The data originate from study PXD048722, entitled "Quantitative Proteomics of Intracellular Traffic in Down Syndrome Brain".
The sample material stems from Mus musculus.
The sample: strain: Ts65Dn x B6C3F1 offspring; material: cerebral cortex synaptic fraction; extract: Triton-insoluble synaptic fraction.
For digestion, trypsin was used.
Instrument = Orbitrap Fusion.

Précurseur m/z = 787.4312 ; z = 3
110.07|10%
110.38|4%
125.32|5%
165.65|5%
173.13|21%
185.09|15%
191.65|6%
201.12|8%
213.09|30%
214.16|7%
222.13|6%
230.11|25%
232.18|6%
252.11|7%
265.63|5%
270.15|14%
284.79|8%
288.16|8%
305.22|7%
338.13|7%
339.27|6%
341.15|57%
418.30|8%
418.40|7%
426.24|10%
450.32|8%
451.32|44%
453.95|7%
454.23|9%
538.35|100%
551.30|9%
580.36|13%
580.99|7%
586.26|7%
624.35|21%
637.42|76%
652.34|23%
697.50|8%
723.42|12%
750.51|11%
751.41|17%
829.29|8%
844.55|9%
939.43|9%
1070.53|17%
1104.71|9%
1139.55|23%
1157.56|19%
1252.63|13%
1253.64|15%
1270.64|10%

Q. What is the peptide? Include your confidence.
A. SLSLGGHVGFDSLPDQLVSK(tmtpro)
ID confidence: 0.99
Could also be: -

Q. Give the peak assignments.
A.
451.32	y1
538.35	y2
637.42	y3
750.51	y4
201.12	b2
288.16	b3
652.34	b7
751.41	b8
1070.53	b11
1157.56	b12
1270.64	b13
270.15	b3-18
1139.55	b12-18
1252.63	b13-18
173.13	a2
624.35	a7
723.42	a8
185.09	internal-PD-28
213.09	internal-PD
252.11	internal-GGH
341.15	internal-PDQ
454.23	internal-LPDQ
110.07	Imm-H
305.22	whole tag
1253.64	b13-18 iso1

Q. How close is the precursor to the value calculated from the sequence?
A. m/z (calc) = 787.4309; error = +0.4 ppm.

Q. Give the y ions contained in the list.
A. y1, y2, y3 and y4.

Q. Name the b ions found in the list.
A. b2, b3, b7, b8, b11, b12 and b13.

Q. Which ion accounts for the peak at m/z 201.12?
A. The signal at m/z 201.12 is annotated b2: the first 2 residues (SL), charge 1+.